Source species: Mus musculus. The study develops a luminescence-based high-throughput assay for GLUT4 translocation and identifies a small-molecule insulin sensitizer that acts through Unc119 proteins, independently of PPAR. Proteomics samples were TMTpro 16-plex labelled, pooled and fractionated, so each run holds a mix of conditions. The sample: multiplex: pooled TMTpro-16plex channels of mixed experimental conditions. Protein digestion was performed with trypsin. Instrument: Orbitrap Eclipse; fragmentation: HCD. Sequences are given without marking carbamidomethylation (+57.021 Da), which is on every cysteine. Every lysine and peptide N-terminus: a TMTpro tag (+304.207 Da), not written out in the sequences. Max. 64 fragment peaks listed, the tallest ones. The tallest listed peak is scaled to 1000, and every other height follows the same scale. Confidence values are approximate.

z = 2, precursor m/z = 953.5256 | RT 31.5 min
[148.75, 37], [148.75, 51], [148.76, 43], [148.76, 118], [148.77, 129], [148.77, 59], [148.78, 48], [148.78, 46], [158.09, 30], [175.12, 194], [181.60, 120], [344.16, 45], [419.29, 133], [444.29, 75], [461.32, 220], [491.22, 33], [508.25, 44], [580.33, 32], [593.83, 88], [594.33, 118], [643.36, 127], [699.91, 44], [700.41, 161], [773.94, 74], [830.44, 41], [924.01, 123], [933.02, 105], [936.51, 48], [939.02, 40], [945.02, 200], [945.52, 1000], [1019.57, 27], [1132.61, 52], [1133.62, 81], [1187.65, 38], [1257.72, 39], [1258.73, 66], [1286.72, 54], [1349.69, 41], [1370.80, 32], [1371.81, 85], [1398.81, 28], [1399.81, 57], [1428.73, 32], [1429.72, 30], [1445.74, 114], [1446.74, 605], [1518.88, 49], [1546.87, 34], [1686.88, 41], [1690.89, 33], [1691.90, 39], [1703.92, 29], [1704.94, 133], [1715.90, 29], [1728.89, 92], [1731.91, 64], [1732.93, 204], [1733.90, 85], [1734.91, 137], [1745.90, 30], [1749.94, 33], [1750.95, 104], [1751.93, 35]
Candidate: RPSENLGQVLFGER
Conf.: 90%
Competing matches: none found
Theoretical neutral mass: 1905.0393 Da; Explained intensity: 22%; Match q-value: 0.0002; Order not shown by the fragments: P2-E4, N5-Q8, F11-E13
Peaks accounted for: 158.09 [y1-NH3], 175.12 [y1], 344.16 [y3-NH3], 461.32 [b1], 491.22 [y4-NH3], 508.25 [y4], 593.83 [b8++], 594.33 [b8++ iso1], 643.36 [b9++], 699.91 [b10++], 945.02 [precursor-NH3++], 1132.61 [y10], 1370.80 [a10], 1398.81 [b10], 1445.74 [y13]